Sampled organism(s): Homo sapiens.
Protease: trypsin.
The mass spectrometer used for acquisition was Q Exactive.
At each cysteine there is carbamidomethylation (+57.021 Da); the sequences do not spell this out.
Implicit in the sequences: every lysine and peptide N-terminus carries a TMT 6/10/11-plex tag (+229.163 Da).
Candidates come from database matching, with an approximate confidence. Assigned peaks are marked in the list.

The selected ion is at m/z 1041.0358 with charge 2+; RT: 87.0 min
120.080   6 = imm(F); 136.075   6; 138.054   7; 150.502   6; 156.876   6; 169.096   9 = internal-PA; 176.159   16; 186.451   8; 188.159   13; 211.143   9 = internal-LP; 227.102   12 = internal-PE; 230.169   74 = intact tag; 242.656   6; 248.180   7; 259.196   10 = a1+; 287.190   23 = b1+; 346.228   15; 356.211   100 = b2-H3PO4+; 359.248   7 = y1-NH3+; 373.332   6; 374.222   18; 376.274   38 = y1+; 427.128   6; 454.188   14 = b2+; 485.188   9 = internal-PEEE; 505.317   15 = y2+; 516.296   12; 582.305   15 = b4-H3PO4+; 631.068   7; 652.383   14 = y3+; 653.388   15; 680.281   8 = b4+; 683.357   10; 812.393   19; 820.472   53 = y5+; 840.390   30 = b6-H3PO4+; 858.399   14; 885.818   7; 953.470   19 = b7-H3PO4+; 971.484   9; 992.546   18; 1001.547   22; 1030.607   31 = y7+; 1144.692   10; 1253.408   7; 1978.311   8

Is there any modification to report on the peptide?
Yes, report phosphorylation on S2.

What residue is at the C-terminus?
Lysine (K).

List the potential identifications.
GS[Phospho]PEEELPLPAFEK
Confidence: confident, 99%

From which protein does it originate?
Tight junction-associated protein 1 (TJAP1, Q5JTD0), residues 299 to 312.

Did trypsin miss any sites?
No missed cleavages.

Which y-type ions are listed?
y1, y2, y3, y5 and y7.

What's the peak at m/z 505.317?
The peak at m/z 505.317 comes from y2+, that is, the last 2 residues (EK), charge 1+.